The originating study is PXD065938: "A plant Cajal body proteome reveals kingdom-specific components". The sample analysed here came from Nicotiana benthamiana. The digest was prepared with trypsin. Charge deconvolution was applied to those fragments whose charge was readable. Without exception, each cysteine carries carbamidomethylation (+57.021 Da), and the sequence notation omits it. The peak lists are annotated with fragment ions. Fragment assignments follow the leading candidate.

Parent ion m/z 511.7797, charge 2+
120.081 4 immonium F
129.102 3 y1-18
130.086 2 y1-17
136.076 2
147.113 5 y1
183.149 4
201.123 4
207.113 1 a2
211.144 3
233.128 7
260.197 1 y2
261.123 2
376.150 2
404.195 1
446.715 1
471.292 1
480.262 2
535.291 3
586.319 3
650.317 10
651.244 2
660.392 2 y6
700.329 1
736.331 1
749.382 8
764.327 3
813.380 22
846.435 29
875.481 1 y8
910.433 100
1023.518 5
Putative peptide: FSQAVETLK - 0.90
Chemical formula: C46H75N11O15; Theoretical neutral mass: 1021.5444 Da; Mass error: +0.4 ppm; Cleavages seen: 4 of 8; Neutral mass: 1021.545 Da; Residues whose order the peaks leave open: S2-Q3, A4-T7